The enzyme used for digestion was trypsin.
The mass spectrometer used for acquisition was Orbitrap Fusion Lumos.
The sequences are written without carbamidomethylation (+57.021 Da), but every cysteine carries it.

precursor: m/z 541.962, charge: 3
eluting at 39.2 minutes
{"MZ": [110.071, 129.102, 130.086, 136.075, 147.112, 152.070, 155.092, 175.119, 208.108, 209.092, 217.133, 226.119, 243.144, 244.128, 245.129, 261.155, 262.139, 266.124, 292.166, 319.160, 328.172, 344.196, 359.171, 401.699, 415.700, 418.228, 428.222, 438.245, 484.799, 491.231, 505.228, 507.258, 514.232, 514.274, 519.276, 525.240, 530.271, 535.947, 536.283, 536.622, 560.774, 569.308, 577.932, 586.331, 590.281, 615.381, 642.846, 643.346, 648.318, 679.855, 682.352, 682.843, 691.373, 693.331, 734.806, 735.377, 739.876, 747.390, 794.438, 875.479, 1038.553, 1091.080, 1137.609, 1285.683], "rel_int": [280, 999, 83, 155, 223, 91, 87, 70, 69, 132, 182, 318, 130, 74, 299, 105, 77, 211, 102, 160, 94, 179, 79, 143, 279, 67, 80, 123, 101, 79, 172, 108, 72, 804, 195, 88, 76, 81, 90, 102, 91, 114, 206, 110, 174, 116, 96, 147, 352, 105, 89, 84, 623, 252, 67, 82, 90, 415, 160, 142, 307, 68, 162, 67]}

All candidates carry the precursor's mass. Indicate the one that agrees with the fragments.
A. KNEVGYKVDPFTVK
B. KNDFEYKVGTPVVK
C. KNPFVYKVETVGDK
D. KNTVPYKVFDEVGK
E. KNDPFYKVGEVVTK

Answer: C
The b and y ion matches total 3 for A, 3 for B, 16 for C, 4 for D and 3 for E.

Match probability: 0.99
Annotated peaks: y1-H2O 129.102, y12 2+ 691.373, y7 747.390, y6 648.318, b2-NH3 226.119, y9 1038.553, y1 147.112, y5 519.276, internal PFV 344.196, y10 1137.609, y3 319.160, imm. Y 136.075, y11 2+ isotope 643.346, y8 875.479, b2 243.144, y8 2+ 438.245, y10 2+ 569.308, b5 586.331, internal PFVY 507.258, precursor-NH3 3+ isotope 536.622, y11 2+ 642.846, precursor-NH3 3+ 536.283, y13-NH3 2+ 739.876, y1-NH3 130.086, internal NPF 359.171, y2 262.139, y2-H2O 244.128, y4 418.228